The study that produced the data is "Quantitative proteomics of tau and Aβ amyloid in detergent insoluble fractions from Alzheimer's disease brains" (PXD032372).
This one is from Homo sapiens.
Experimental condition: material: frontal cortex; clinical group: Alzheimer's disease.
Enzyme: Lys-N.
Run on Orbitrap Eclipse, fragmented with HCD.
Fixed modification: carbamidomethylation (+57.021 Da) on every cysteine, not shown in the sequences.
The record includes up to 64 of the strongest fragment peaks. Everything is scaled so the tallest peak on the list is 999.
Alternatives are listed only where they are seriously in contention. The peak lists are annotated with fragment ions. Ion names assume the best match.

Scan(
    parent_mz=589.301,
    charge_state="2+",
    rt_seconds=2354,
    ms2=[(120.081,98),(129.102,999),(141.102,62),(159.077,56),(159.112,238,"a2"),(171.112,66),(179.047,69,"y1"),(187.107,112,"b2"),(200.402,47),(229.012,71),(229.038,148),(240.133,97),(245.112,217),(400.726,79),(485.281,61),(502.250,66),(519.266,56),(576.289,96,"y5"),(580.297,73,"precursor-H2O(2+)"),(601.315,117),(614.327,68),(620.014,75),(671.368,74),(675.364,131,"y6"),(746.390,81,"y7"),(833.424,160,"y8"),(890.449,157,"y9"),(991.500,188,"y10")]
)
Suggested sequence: SVTGSAVARAVC
Probability: 99%
Formula: C47H84N16O17S
Theoretical neutral mass: 1176.5921 Da
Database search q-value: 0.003
Protein: Clathrin coat assembly protein AP180 (SNAP91, O60641)
Protein positions: 16-27
Measured neutral mass: 1176.587 Da
Specificity: one end was not made by the enzyme